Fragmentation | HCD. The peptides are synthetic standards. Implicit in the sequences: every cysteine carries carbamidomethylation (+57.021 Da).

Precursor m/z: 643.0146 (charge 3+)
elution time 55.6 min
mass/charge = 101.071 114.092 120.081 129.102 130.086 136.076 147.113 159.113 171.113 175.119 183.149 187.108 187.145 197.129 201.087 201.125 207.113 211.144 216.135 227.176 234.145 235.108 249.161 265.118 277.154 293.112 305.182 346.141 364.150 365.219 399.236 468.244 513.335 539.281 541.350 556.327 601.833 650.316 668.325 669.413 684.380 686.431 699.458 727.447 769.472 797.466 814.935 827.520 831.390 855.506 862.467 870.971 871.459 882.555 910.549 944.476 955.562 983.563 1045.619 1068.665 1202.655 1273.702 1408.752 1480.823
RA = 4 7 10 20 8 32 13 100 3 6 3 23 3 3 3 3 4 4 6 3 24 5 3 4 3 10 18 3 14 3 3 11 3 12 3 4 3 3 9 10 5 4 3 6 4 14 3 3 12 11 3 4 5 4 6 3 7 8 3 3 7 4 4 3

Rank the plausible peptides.
SVLGRTLQQLYEAYASK, 99%

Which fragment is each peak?
* 159.113 = a_2
* 136.076 = Imm-Y
* 234.145 = y_2
* 187.108 = b_2
* 129.102 = y_1-H2O
* 305.182 = y_3
* 364.150 = int(YEA)
* 147.113 = y_1
* 831.390 = y_7
* 539.281 = y_5
* 855.506 = b_8
* 468.244 = y_4
* 293.112 = int(YE)
* 668.325 = y_6
* 130.086 = y_1-NH3
* 983.563 = b_9
* 955.562 = a_9
* 216.135 = y_2-H2O
* 727.447 = b_7
* 235.108 = int(AY)
* 870.971 = y_15++
* 101.071 = Imm-Q
* 207.113 = int(AY-CO)
* 265.118 = int(YE-CO)
* 650.316 = y_6-H2O
* 277.154 = int(LY)
* 944.476 = y_8
* 201.087 = int(EA)
* 249.161 = int(LY-CO)
* 346.141 = int(YEA-H2O)
* 171.113 = int(LG)

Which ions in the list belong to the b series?
b2, b7, b8 and b9.

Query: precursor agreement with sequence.
Computed m/z 643.0143, giving +0.5 ppm error.